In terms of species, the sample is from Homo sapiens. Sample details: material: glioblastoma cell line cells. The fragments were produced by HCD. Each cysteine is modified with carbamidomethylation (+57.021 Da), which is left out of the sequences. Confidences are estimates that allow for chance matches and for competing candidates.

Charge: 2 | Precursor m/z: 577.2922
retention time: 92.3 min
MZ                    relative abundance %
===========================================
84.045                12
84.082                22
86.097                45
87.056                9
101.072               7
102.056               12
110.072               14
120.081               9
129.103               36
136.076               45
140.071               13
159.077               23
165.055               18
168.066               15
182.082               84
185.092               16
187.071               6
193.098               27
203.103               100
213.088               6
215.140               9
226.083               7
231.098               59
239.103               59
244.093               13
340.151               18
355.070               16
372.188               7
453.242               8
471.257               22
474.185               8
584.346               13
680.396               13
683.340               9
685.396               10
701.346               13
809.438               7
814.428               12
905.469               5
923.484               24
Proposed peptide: TENEKVLTGY (confident)
Modified residues: none
Chemical formula: C50H80N12O19
Calculated mass: 1152.5663 Da
Bond coverage: 7 of 9
Source protein: Endothelin-converting enzyme 1 (ECE1, P42892)
Protein positions: 272-281
Organism: Homo sapiens
Neutral mass: 1152.570 Da
Order not shown by the fragments: T1-E2, K5-V6
Matched peaks: [(84.045, "imm(E-H2O)"), (84.082, "imm(K-NH3)"), (86.097, "imm(L/I)"), (87.056, "imm(N)"), (102.056, "imm(E)"), (136.076, "imm(Y)"), (159.077, "internal TG"), (182.082, "y1"), (203.103, "a2"), (213.088, "b2-H2O"), (215.140, "internal LT"), (226.083, "internal EN-H2O"), (231.098, "b2"), (239.103, "y2"), (244.093, "internal EN"), (340.151, "y3"), (372.188, "internal NEK"), (471.257, "internal NEKV"), (474.185, "b4"), (680.396, "y6"), (683.340, "b6-H2O"), (701.346, "b6"), (809.438, "y7"), (814.428, "b7"), (905.469, "y8-H2O"), (923.484, "y8")]